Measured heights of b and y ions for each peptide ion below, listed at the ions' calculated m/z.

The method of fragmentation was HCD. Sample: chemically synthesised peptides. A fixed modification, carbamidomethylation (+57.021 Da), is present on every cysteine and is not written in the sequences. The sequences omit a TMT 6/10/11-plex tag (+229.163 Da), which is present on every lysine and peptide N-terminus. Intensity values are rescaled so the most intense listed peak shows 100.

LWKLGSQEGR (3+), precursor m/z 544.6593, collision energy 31
175.119   16 = y1
232.140   87 = y2
343.254   25 = b1
443.799   23 = b3²⁺
500.341   20 = b4²⁺
528.852   17 = b5²⁺
552.322   9 = y8²⁺
572.368   13 = b6²⁺
576.274   5 = y5
633.295   18 = y6
636.397   31 = b7²⁺
645.362   41 = y9²⁺
700.919   100 = b8²⁺
729.429   26 = b9²⁺
746.379   9 = y7

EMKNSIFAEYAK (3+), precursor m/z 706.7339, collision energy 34
305.692   2 = y3²⁺
359.213   14 = b1
376.276   41 = y1
424.259   9 = b3²⁺
447.313   51 = y2
479.266   2 = y6²⁺
481.281   15 = b4²⁺
490.253   5 = b2
524.797   73 = b5²⁺
581.339   100 = b6²⁺
610.376   57 = y3
654.873   81 = b7²⁺
690.391   60 = b8²⁺
739.419   37 = y4
754.913   76 = b9²⁺
810.456   45 = y5
814.974   6 = y10²⁺
836.444   25 = b10²⁺
871.963   7 = b11²⁺
880.495   13 = y11²⁺
957.524   47 = y6
1048.586   4 = b5
1070.608   6 = y7
1157.640   4 = y8
1161.670   6 = b6
1271.683   2 = y9

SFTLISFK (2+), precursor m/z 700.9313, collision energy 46
317.202   61 = b1
376.276   36 = y1
464.271   51 = b2
523.344   21 = y2
565.318   100 = b3
610.376   37 = y3
678.402   49 = b4
723.460   13 = y4
791.486   13 = b5
836.544   4 = y5
878.518   7 = b6
937.592   3 = y6

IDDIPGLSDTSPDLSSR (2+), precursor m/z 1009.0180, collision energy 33
175.119   6 = y1
343.254   12 = b1
458.281   21 = b2
462.267   34 = y4
573.308   100 = b3
674.347   4 = y6
686.392   44 = b4
761.379   4 = y7
862.427   31 = y8
953.551   5 = b7
1155.609   9 = b9
1234.591   8 = y12
1331.644   57 = y13
1343.689   5 = b11
1444.728   21 = y14
1555.769   7 = b13
1559.755   7 = y15
1674.782   5 = y16

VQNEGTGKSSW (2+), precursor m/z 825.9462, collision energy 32
329.239   75 = b1
457.297   42 = b2
571.340   25 = b3
636.869   58 = b8²⁺
680.385   42 = b9²⁺
700.383   58 = b4
723.901   42 = b10²⁺
757.404   25 = b5
793.441   33 = y5
858.452   25 = b6
951.510   100 = y7
1080.552   33 = y8
1194.595   42 = y9
1322.654   83 = y10

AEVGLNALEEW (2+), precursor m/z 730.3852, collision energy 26
205.097   28 = y1
334.140   10 = y2
463.182   6 = y3
529.318   12 = b3
576.266   5 = y4
586.340   14 = b4
699.424   20 = b5
813.467   29 = b6
884.504   100 = b7
997.588   74 = b8
1126.631   91 = b9
1255.673   39 = b10

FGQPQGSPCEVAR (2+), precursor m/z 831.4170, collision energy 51
175.119   93 = y1
246.156   21 = y2
345.224   21 = y3
366.179   4 = y6²⁺
377.239   78 = b1
434.260   81 = b2
474.267   10 = y4
562.319   100 = b3
634.298   4 = y5
659.371   3 = b4
731.350   9 = y6
787.430   9 = b5
844.451   5 = b6
875.404   4 = y8
931.484   2 = b7
1100.515   3 = y10

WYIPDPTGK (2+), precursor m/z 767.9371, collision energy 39
316.202   2 = y4²⁺
376.276   10 = y1
416.250   50 = b1
433.297   15 = y2
534.345   5 = y3
579.313   66 = b2
631.398   100 = y4
692.397   24 = b3
746.425   4 = y5
843.477   28 = y6
904.477   11 = b5
956.561   3 = y7
1119.625   2 = y8

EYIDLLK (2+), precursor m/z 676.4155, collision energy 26
359.213   27 = b1
376.276   25 = y1
489.360   9 = y2
522.276   19 = b2
602.444   98 = y3
635.360   44 = b3
717.471   31 = y4
750.387   100 = b4
830.555   22 = y5
863.471   23 = b5
976.555   17 = b6
993.618   30 = y6

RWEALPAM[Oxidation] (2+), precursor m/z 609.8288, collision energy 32
166.053   62 = y1
237.090   21 = y2
334.143   58 = y3
386.271   9 = b1
386.719   15 = b4²⁺
443.261   39 = b5²⁺
447.227   4 = y4
491.787   47 = b6²⁺
527.306   40 = b7²⁺
572.351   3 = b2
701.393   15 = b3
772.430   34 = b4
885.514   100 = b5
1053.604   14 = b7

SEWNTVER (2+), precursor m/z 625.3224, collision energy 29
175.119   100 = y1
304.162   3 = y2
317.202   13 = b1
403.230   3 = y3
446.245   39 = b2
504.278   3 = y4
618.321   12 = y5
632.324   14 = b3
746.367   18 = b4
804.400   42 = y6
847.415   31 = b5
933.442   14 = y7
946.483   34 = b6
1075.526   82 = b7

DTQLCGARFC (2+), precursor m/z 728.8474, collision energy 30
179.048   25 = y1
326.117   32 = y2
345.197   69 = b1
446.245   16 = b2
482.218   4 = y3
553.255   4 = y4
566.293   100 = b8²⁺
574.303   38 = b3
610.277   14 = y5
639.827   36 = b9²⁺
687.387   33 = b4
770.307   21 = y6
847.418   23 = b5
883.391   16 = y7
904.440   13 = b6
975.477   13 = b7
1011.450   10 = y8
1112.498   48 = y9

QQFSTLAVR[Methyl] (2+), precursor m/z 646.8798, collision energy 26
189.135   100 = y1
358.229   50 = b1
486.287   22 = b2
633.356   15 = b3
660.404   12 = y6
807.472   22 = y7
821.435   20 = b5
934.520   15 = b6
935.531   47 = y8
1005.557   50 = b7
1104.625   41 = b8

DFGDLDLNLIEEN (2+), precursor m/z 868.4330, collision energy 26
133.061   32 = y1
262.103   22 = y2
345.197   3 = b1
391.146   32 = y3
504.230   16 = y4
617.314   37 = y5
664.314   11 = b4
731.357   4 = y6
777.398   18 = b5
892.425   49 = b6
1005.509   37 = b7
1119.552   78 = b8
1232.636   88 = b9
1345.720   100 = b10
1474.763   40 = b11